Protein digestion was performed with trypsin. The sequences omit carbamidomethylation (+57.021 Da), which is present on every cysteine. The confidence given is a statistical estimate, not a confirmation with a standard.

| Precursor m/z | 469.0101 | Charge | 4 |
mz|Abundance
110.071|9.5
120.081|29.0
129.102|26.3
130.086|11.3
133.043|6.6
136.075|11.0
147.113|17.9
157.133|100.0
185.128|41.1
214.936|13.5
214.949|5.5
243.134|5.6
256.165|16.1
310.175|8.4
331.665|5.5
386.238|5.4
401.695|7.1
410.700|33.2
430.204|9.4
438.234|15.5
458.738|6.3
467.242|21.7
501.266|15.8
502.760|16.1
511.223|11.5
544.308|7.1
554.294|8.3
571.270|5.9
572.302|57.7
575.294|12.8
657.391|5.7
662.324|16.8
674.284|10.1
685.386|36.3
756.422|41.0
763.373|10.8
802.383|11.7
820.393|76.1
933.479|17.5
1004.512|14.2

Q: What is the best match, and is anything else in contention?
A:
- KTGVDALAIAIGTSHGAYK, firm, 99%

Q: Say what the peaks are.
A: y1 +K = 147.11, y2 +Y = 310.18, y4 +GA = 438.23, y5 +H = 575.29, y6 +S = 662.32, y6++ = 331.67, y7 +T = 763.37, y8 +G = 820.39, y8++ = 410.70, y9 +I = 933.48, y9++ = 467.24, y10 +A = 1004.51, y10++ = 502.76, b4 = 386.24, b5 +D = 501.27, b6 +A = 572.30, b7 +L = 685.39, b8 +A = 756.42, y1-H2O = 129.10, y1-NH3 = 130.09, y8-H2O = 802.38, y8-H2O++ = 401.70, b6-H2O = 554.29, a6 = 544.31, a7 = 657.39, internal AL-CO = 157.13, internal AL = 185.13, internal ALA = 256.17, imm. H = 110.07, imm. Y = 136.08

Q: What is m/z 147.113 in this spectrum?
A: That's y1 at m/z 147.113, in other words the last residue (K), charge 1+.

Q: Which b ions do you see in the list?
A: b4, b5, b6, b7 and b8.

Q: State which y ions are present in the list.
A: y1, y2, y4, y5, y6, y7, y8, y9 and y10.